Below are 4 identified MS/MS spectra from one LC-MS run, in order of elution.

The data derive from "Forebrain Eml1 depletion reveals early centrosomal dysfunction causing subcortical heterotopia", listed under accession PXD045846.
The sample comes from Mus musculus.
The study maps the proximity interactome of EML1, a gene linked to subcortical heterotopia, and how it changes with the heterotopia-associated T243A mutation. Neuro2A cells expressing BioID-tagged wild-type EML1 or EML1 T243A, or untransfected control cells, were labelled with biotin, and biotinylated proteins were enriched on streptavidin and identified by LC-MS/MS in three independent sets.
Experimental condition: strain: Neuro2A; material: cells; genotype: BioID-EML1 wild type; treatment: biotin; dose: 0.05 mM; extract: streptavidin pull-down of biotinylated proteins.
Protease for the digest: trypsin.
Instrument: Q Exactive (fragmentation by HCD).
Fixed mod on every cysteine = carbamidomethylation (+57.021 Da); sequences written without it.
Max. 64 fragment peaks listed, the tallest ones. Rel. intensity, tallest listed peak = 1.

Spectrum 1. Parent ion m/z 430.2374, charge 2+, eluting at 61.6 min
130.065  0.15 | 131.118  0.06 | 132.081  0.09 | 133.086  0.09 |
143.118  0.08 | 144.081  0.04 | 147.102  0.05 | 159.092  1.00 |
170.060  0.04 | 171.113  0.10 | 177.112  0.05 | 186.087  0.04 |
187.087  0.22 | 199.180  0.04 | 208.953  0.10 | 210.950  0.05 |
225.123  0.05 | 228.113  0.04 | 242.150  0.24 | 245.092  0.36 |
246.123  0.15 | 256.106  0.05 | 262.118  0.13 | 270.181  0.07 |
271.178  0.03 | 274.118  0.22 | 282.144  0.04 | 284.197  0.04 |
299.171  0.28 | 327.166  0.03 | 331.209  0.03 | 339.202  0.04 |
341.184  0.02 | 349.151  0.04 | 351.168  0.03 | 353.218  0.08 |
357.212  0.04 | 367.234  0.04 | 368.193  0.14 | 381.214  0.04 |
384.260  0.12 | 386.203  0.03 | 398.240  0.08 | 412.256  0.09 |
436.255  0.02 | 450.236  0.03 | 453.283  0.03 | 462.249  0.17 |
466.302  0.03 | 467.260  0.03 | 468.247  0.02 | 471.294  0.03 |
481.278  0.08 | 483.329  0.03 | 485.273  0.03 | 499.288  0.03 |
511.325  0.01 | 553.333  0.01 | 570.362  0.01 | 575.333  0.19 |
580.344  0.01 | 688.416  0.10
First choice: LQGIVSWG - fairly high; alternatively LQGLVSWG - very low; alternatively IQGIVSWG - very low
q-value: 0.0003
Residues the ladder does not order: L1-Q2, W7-G8
What each peak is, taking the likeliest candidate: imm(W) 159.092, b2-NH3+ 225.123, b2+ 242.150, y2+ 262.118, int(GIV) 270.181, a3+ 271.178, b3-NH3+ 282.144, b3+ 299.171, y3+ 349.151, int(GIVS) 357.212, a4+ 384.260, int(QGIV) 398.240, b4+ 412.256, a5+ 483.329, b5+ 511.325, b6-H2O+ 580.344

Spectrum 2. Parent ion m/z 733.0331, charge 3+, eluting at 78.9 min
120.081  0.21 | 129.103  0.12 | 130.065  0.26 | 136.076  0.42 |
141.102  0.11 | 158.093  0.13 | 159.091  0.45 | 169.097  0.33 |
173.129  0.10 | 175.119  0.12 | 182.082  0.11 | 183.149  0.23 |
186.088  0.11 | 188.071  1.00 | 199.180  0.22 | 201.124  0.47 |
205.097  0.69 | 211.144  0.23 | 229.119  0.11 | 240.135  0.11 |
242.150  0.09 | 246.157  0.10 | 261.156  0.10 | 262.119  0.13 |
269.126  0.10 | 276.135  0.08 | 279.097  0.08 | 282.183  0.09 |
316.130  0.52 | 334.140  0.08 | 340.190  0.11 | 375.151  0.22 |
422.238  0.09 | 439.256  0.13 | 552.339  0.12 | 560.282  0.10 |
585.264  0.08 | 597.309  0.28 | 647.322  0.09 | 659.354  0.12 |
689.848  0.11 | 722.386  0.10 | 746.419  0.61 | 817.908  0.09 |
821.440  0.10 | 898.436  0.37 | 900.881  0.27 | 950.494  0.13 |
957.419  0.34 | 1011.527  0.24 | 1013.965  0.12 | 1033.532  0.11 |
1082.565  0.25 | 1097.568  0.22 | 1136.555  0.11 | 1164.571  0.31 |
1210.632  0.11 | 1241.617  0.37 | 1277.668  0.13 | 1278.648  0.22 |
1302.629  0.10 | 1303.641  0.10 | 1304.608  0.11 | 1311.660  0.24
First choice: LQVEHPVTEMITGTDLVEW - fairly high
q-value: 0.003
Residues the ladder does not order: L1-Q2, V3-E9, I11-V17
What each peak is: imm(W) 159.091, y1+ 205.097, b2+ 242.150, y2-H2O+ 316.130, y2+ 334.140, b9+ 1033.532, b10+ 1164.571

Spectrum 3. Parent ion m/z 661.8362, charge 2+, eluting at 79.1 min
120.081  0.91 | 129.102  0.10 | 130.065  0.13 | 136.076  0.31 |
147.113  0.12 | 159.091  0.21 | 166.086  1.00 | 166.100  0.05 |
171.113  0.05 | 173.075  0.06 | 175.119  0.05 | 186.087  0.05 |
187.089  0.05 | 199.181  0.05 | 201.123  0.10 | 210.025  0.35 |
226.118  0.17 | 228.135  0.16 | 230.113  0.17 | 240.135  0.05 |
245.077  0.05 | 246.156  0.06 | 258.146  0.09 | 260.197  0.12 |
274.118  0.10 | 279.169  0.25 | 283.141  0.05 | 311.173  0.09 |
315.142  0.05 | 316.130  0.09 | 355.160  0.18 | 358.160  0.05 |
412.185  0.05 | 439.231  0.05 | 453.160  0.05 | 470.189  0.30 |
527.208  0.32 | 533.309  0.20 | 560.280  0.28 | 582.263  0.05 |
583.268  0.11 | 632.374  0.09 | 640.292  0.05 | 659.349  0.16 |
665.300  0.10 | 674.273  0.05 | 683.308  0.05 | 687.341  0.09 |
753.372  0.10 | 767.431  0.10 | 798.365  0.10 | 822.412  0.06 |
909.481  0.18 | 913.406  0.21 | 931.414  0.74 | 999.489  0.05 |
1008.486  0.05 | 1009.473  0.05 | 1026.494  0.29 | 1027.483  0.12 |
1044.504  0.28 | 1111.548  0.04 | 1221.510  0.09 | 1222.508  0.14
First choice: IGSFGPQEDLLF - high
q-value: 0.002
Residues the ladder does not order: I1-G2, F4-Q7, E8-D9
What each peak is: imm(F) 120.081, y1+ 166.086, b2+ 171.113, int(PQ) 226.118, b3-H2O+ 240.135, int(ED) 245.077, b3+ 258.146, y2+ 279.169, int(GPQ) 283.141, int(PQE) 355.160, int(EDL) 358.160, int(GPQE) 412.185, int(PQED) 470.189, int(PQEDL) 583.268, a7+ 659.349, b7+ 687.341, b8-H2O+ 798.365, b9-H2O+ 913.406, b9+ 931.414, b10-H2O+ 1026.494, b10-NH3+ 1027.483, b10+ 1044.504

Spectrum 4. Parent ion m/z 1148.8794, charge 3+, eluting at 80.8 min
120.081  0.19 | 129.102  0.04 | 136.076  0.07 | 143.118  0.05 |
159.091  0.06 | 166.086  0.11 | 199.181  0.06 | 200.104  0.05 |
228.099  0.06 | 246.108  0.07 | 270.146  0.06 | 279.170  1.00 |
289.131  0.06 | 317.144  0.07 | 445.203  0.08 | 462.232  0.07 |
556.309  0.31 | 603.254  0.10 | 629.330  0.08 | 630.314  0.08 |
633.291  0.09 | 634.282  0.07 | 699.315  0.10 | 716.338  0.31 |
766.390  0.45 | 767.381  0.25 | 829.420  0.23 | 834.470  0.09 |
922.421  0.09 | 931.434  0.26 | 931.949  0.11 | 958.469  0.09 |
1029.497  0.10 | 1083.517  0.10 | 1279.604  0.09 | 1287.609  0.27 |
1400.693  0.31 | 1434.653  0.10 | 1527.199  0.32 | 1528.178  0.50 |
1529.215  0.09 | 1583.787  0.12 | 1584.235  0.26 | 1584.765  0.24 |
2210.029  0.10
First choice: SSAAQAIHPGYGFLSENMEFAELCKQEGIIF - fairly high
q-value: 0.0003
Residues the ladder does not order: S1-A3, A6-I7, P9-Y11, G12-F13, S15-M18, E19-C24, K25-G28
What each peak is: imm(F) 120.081, imm(Y) 136.076, y1+ 166.086, int(AQ) 200.104, b3-H2O+ 228.099, b3+ 246.108, y2+ 279.170, int(CK) 289.131, b4+ 317.144, b5+ 445.203, b7+ 629.330, b8+ 766.390, y7+ 834.470, b18-H2O++ 922.421, b18++ 931.434, b11+ 1083.517, b13+ 1287.609, b14+ 1400.693, b28++ 1527.199, y13+ 1583.787